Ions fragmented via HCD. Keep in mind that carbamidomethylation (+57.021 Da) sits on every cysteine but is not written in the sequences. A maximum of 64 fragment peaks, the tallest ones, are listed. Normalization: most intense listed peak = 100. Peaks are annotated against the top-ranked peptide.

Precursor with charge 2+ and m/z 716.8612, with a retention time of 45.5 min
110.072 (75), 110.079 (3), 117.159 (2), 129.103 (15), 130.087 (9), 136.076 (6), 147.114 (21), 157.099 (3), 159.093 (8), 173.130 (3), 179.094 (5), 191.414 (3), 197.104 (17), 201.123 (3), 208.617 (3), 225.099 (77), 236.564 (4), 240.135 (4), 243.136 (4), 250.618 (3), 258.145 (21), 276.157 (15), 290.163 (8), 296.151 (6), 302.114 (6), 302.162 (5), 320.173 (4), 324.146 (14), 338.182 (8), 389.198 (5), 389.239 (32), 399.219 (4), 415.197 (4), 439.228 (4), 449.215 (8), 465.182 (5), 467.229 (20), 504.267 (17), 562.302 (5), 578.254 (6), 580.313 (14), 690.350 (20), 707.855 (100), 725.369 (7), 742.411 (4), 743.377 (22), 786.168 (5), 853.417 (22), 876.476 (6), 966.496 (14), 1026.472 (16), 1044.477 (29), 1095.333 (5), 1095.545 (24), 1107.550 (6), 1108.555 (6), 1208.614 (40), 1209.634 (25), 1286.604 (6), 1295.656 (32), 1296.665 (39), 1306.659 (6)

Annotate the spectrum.
y1 at 147.114, y2 at 276.157, y3 at 389.239, y4 at 504.267, y5 at 690.350, y6 at 853.417, y7 at 966.496, y8 at 1095.545, y9 at 1208.614, y10 at 1295.656, b2 at 225.099, b3 at 338.182, b4 at 467.229, b5 at 580.313, b6 at 743.377, b8 at 1044.477, b10 at 1286.604, y1-H2O at 129.103, y1-NH3 at 130.087, y2-H2O at 258.145, b3-H2O at 320.173, b4-H2O at 449.215, b5-H2O at 562.302, b6-H2O at 725.369, b8-H2O at 1026.472, a2 at 197.104, a4 at 439.228, prec-H2O++ at 707.855, int(SI-CO) at 173.130, int(SI) at 201.123, int(IE) at 243.136, int(WD) at 302.114, int(WDL) at 415.197, int(YWD) at 465.182, immonium H at 110.072, immonium Y at 136.076, immonium W at 159.093, y10 isotope at 1296.665

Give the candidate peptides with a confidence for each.
HSIELYWDLEK
How sure: secure

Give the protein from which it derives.
Fibronectin type 3 and ankyrin repeat domains protein 1 (FANK1, Q8TC84), residues 23 to 33.

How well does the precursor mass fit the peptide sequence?
The error is +3.1 ppm, given a calculated m/z of 716.8590.

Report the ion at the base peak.
m/z: 707.855 | Ion: prec-H2O++ | Description: the whole peptide after loss of water